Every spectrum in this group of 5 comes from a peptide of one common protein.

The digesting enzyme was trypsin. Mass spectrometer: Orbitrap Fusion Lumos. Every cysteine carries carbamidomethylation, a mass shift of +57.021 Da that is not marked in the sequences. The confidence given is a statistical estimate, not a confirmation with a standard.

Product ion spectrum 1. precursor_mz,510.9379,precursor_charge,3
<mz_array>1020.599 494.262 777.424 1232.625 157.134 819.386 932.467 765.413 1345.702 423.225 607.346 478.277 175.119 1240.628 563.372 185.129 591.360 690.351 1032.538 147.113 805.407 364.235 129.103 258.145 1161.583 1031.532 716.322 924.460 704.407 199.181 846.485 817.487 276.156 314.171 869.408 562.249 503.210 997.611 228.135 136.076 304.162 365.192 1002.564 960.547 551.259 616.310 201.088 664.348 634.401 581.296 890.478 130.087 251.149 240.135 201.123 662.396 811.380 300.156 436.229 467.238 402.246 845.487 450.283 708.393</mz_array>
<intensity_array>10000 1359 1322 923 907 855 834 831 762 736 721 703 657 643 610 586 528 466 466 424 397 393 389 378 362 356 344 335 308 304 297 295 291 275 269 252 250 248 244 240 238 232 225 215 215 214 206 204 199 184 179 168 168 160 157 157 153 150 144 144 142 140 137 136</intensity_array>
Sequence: IIHNLADM(+15.99)LAFEK
Estimated probability: 99%
Peak annotations:
147.113: y1
276.156: y2
423.225: y3
494.262: y4
607.346: y5
869.408: y7
364.235: b3
478.277: b4
591.360: b5
662.396: b6
777.424: b7
924.460: b8
129.103: y1-H2O
130.087: y1-NH3
258.145: y2-H2O
805.407: y7-CH4SO
1240.628: y11-CH4SO
199.181: a2
450.283: a4
634.401: a6
300.156: int LAD
365.192: int IHN
436.229: int HNLA
Looks chimeric with: AIIAEVIEKEEER (3+), giving y1 175.119, b2 185.129, y2 304.162, y4 562.249, y6 819.386, y7 932.467, y8 1031.532

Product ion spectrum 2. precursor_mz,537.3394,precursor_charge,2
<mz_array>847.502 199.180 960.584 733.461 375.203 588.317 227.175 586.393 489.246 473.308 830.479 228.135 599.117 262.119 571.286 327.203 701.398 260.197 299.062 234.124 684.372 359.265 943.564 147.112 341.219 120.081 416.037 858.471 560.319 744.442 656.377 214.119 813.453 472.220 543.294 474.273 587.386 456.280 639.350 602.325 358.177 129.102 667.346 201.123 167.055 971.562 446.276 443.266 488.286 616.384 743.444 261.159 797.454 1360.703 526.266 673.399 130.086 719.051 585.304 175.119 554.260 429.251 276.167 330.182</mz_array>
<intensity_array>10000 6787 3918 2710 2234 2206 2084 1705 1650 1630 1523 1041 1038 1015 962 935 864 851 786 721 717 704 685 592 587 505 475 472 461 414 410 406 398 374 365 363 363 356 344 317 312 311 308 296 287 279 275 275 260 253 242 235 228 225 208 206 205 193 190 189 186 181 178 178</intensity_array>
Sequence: ILNFLNVLK
Estimated probability: 99%
Peak annotations:
147.112: y1
260.197: y2
359.265: y3
473.308: y4
586.393: y5
733.461: y6
847.502: y7
960.584: y8
227.175: b2
341.219: b3
488.286: b4
129.102: y1-H2O
130.086: y1-NH3
456.280: y4-NH3
830.479: y7-NH3
943.564: y8-NH3
797.454: b7-NH3
199.180: a2
214.119: int NV
228.135: int LN
234.124: int NF-CO
261.159: int FL
262.119: int NF
327.203: int LNV
375.203: int LNF
474.273: int FLNV
489.246: int NFLN
120.081: immonium F

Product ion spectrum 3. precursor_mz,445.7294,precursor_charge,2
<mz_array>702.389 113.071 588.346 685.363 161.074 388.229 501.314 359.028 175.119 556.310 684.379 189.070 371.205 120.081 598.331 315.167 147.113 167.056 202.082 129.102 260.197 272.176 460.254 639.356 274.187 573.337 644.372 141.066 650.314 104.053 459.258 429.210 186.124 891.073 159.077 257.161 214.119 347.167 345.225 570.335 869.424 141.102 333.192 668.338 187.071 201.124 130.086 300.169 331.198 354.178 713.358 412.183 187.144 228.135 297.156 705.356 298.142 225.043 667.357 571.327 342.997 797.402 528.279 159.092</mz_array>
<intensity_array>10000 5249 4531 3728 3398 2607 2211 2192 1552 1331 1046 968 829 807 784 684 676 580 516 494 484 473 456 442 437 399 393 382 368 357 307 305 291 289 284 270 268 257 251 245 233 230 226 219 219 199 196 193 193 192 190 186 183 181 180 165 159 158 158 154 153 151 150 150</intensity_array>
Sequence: GMNSLNVR
Estimated probability: 99%
Peak annotations:
175.119: y1
274.187: y2
388.229: y3
501.314: y4
588.346: y5
702.389: y6
189.070: b2
257.161: y2-NH3
371.205: y3-NH3
570.335: y5-H2O
684.379: y6-H2O
685.363: y6-NH3
161.074: a2
186.124: int NV-CO
201.124: int SL
202.082: int NS
214.119: int NV
228.135: int LN
297.156: int NSL-H2O
315.167: int NSL
429.210: int NSLN
104.053: immonium M

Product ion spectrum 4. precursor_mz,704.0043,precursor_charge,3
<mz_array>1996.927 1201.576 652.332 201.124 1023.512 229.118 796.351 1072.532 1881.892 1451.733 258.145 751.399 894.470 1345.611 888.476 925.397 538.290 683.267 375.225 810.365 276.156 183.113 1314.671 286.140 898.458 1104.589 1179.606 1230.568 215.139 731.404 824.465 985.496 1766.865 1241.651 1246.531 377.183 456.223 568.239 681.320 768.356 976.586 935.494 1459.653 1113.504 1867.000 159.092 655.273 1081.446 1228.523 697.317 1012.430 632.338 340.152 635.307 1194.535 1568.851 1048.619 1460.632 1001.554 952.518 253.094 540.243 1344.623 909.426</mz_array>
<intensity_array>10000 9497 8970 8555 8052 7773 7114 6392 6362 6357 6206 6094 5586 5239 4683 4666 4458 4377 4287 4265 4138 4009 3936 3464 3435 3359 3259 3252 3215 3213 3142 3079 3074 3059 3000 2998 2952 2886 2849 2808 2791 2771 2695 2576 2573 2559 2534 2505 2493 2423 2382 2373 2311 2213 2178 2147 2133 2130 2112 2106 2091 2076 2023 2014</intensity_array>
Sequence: LDDSLDHLESSFVNYVEK
Estimated probability: 99%
Peak annotations:
276.156: y2
375.225: y3
538.290: y4
652.332: y5
751.399: y6
898.458: y7
985.496: y8
1072.532: y9
1201.576: y10
1314.671: y11
1451.733: y12
1766.865: y15
1881.892: y16
1996.927: y17
229.118: b2
796.351: b7
909.426: b8
258.145: y2-H2O
635.307: y5-NH3
1194.535: b11-H2O
201.124: a2
768.356: a7
253.094: int DH
377.183: int VNY

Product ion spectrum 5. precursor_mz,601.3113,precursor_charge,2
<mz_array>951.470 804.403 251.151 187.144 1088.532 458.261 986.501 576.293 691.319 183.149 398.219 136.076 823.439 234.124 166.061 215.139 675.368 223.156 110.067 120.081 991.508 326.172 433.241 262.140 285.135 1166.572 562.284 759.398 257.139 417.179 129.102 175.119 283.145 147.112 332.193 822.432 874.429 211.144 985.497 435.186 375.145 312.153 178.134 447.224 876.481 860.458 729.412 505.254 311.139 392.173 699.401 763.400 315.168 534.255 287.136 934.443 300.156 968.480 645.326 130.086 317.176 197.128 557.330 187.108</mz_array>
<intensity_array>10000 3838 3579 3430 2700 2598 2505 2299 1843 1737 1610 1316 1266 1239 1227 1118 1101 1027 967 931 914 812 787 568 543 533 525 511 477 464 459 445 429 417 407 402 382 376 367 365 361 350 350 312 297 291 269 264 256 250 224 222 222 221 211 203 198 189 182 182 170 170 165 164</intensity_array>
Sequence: LHFLDAICGR
Estimated probability: 99%
Peak annotations:
175.119: y1
392.173: y3
505.254: y4
576.293: y5
691.319: y6
804.403: y7
951.470: y8
1088.532: y9
251.151: b2
398.219: b3
375.145: y3-NH3
934.443: y8-NH3
223.156: a2
257.139: int HF-CO
285.135: int HF
300.156: int LDA
447.224: int FLDA
120.081: immonium F
Looks chimeric with: TIYFLETGQK (2+), giving y1 147.112, b2 215.139, y3 332.193, y4 433.241, y5 562.284, y6 675.368, y7 822.432, y8 985.497

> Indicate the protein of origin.
Uncharacterized protein (g.29678, A0A1B6ENC0, Cuerna arida).

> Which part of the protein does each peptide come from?
LHFLDAICGR (82-91), LDDSLDHLESSFVNYVEK (268-285), IIHNLADMLAFEK (289-301), ILNFLNVLK (417-425), GMNSLNVR (465-472).

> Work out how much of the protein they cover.
In residues: 58 of 555, or 10%.